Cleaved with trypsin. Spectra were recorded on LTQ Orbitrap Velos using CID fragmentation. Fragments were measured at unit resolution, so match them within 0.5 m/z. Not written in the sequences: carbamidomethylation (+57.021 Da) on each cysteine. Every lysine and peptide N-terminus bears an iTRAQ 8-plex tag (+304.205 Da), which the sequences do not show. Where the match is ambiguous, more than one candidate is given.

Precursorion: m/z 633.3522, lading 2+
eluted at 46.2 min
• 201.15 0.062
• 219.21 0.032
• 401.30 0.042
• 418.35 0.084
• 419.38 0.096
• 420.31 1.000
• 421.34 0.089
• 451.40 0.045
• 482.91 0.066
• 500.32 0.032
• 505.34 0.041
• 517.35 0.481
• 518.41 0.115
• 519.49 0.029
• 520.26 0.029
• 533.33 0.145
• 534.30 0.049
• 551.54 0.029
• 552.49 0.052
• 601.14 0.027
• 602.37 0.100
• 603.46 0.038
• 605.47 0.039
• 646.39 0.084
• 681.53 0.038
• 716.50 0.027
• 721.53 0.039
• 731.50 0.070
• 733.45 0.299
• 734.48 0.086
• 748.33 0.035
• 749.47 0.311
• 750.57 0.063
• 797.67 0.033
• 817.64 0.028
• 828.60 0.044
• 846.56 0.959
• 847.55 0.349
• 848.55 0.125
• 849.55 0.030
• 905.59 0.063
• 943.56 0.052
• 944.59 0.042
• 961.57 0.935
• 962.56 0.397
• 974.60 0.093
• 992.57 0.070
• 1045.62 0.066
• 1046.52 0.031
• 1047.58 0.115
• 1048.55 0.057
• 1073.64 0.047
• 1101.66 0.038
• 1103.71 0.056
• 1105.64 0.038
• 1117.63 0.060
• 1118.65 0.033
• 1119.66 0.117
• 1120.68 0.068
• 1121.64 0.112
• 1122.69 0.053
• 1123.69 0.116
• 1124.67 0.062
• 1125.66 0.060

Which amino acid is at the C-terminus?
R = arginine.

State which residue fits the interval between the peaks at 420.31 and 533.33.
The gap amounts to 113.02; the matching residue is leucine or isoleucine (L/I) at residue mass 113.08.

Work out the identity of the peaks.
- y4-NH3+, 401.30
- y4+, 418.35
- b1+, 420.31
- b1+ M+1, 421.34
- y5-NH3+, 500.32
- a2+, 505.34
- y5+, 517.35
- y5+ M+1, 518.41
- b2+, 533.33
- b2+ M+1, 534.30
- b3-H2O+, 602.37
- b3-H2O+ M+1, 603.46
- y6+, 646.39
- y7-NH3+, 716.50
- b4-H2O+, 731.50
- y7+, 733.45
- y7+ M+1, 734.48
- b4+, 749.47
- b4+ M+1, 750.57
- y8-H2O+, 828.60
- y8+, 846.56
- y8+ M+1, 847.55
- b5+, 848.55
- b5+ M+1, 849.55
- b6+, 905.59
- b7-H2O+, 974.60
- b7+, 992.57
- b8-H2O+, 1073.64

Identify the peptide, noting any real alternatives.
DLSEVGSVR
Estimated confidence: high
Other possibilities: nothing close